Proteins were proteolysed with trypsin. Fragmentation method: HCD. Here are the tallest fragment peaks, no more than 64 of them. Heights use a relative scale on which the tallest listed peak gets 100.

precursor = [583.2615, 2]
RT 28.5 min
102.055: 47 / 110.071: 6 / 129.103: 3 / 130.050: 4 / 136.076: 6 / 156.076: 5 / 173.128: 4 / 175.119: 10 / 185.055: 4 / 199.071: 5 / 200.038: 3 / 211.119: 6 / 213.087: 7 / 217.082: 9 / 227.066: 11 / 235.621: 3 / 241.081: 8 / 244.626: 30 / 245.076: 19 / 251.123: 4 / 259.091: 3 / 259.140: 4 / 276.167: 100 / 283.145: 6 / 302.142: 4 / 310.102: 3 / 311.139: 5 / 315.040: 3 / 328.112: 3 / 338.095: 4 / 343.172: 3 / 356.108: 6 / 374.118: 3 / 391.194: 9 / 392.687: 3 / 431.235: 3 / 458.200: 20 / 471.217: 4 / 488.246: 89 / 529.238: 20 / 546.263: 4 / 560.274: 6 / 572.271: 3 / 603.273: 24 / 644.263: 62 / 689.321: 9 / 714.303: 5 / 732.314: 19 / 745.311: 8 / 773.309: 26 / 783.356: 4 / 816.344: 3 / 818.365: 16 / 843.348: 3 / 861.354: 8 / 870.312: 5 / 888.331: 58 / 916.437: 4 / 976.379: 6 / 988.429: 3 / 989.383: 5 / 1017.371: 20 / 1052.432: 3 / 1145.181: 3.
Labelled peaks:
175.119  y1
431.235  y3
560.274  y4
689.321  y5
818.365  y6
1052.432  y8
988.429  y8-CH4SO
173.128  a2
102.055  imm. E
Possible sequences: {"LSM(ox)EEEQQR": 0.90}
Mods: oxidation on M3 | Chemical formula: C45H76N14O20S | Theoretical neutral mass: 1164.5081 Da | Mass error: +0.3 ppm | Intensity explained: 13% | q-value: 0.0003 | Observed mass: 1164.508 Da | Order not fixed by the main ion series: S2-M3
Likely also present: ARDDADEDEEDPDTR/3 at m/z 583.57, with y2 276.167, b3 343.172, y3 391.194, b4 458.200, y4 488.246, b5 529.238, y5 603.273, b6 644.263, y6 732.314, b7 773.309, y7 861.354, b8 888.331, y8 976.379, b9 1017.371